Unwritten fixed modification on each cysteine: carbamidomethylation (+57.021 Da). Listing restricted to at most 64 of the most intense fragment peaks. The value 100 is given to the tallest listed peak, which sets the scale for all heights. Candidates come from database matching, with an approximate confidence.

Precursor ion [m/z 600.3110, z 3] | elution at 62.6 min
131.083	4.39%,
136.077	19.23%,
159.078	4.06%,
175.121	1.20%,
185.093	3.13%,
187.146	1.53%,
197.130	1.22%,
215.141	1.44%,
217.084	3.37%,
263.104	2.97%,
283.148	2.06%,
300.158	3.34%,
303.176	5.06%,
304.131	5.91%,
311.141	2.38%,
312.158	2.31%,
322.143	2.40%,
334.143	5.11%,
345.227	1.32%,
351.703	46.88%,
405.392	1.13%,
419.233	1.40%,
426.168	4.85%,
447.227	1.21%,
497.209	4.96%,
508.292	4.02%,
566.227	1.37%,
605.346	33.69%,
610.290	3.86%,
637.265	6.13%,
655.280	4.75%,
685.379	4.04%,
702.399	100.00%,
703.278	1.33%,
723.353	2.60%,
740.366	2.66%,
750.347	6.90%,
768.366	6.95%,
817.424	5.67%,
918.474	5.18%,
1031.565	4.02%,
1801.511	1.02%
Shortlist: {"GTYFDAIITDPPYGIR": "near certain"}
Modifications: none; Chemical formula: C84H123N19O25; Precursor mass error: +9.7 ppm; Intensity explained: 94%; Backbone bonds with an ion: 11 of 15; Organism: Homo sapiens; Stretches of unproven order: G1-T2, F4-A6, G14-I15
Ion assignments:
m/z 702.399: y_6
m/z 351.703: y_6²⁺
m/z 605.346: y_5
m/z 136.077: Y immonium
m/z 768.366: b_7
m/z 750.347: b_7-H2O
m/z 637.265: b_6-H2O
m/z 304.131: b_3-H2O
m/z 817.424: y_7
m/z 918.474: y_8
m/z 334.143: int. FDA
m/z 303.176: y_5²⁺
m/z 497.209: int. YFDA
m/z 426.168: int. YFD
m/z 655.280: b_6
m/z 131.083: a_2
m/z 159.078: b_2
m/z 508.292: y_4
m/z 1031.565: y_9
m/z 217.084: int. TD
m/z 300.158: int. DAI
m/z 263.104: int. FD
m/z 740.366: a_7
m/z 322.143: b_3
m/z 311.141: int. YF
m/z 283.148: int. YF-CO
m/z 187.146: int. IT-CO
m/z 215.141: int. IT
m/z 566.227: b_5-H2O
m/z 345.227: y_3
m/z 197.130: int. IT-H2O
m/z 447.227: int. FDAI
m/z 175.121: y_1

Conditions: Source organism: Homo sapiens. Proteins were cut into peptides with trypsin. Fragmentation: HCD.